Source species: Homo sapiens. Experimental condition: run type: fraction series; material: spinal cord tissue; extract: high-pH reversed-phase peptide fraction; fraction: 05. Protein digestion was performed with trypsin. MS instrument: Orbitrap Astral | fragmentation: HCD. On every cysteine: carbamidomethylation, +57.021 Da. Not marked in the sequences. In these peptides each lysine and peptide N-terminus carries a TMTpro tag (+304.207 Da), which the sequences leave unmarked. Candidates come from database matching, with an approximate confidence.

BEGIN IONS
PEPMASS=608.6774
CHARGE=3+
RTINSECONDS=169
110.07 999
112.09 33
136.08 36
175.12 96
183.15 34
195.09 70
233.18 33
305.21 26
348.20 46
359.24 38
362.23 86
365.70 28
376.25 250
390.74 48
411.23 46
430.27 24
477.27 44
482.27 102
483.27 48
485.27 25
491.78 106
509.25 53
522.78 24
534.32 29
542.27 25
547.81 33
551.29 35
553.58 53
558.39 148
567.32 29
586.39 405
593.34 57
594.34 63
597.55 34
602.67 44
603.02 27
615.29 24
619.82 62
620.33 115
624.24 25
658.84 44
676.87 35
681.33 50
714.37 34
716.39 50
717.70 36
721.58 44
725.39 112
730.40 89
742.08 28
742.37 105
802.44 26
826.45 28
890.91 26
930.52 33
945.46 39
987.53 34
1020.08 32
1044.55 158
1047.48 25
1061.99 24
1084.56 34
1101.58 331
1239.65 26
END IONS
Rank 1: APLHGGGSLHYALAR
Conf.: near certain
Modified residues: only the fixed ones | Formula: C76[13C]7H131N23[15N]2O21 | Calculated monoisotopic mass: 1823.0127 Da | Bonds covered: 11 of 14 | Source protein: Neurofilament heavy polypeptide (NEFH, P12036) | Protein positions: 16-30
Identified fragments:
110.07,Imm-H
112.09,Imm-R-NH3
136.08,Imm-Y
175.12,y1
195.09,internal HG
305.21,cleaved tag
348.20,internal PLH
359.24,y3
362.23,b4++
365.70,y6++
376.25,b1
390.74,b5++
430.27,y4
482.27,b8-H2O++
485.27,y9-H2O++
522.78,y10++
547.81,b9++
551.29,y11++
558.39,a3
586.39,b3
593.34,y5
602.67,precursor-H2O+++
619.82,y12++
716.39,y14-NH3++
730.40,y6
826.45,y7-NH3
930.52,y8
987.53,y9
1044.55,y10
1084.56,y11-NH3
1101.58,y11